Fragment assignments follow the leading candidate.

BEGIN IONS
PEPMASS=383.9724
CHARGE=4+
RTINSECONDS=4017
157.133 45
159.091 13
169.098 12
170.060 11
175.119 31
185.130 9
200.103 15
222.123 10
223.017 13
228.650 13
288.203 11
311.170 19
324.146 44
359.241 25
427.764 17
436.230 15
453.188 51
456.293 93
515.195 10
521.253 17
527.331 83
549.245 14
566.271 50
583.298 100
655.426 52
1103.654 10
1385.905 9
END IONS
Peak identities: y1 at 175.119; y2 at 288.203; y3 at 359.241; y4 at 456.293; y4^2 at 228.650; y5 at 527.331; y6 at 655.426; y8^2 at 427.764; b2 at 324.146; b3 at 453.188; b4 at 566.271; int(LA-CO) at 157.133; int(AP) at 169.098; int(LA) at 185.130; int(AQ) at 200.103; imm(W) at 159.091
Putative peptide: WHELLAQKAPALR (99%)
Precursor error: -1.2 ppm
Intensity explained: 71%
Taxon: Mus musculus
Order taken from the database: W1-H2, A6-Q7

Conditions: The biological source of the sample is Mus musculus. The protein sample was treated with trypsin for digestion. The measurements used Orbitrap Exploris 480 as the mass spectrometer and HCD for fragmentation.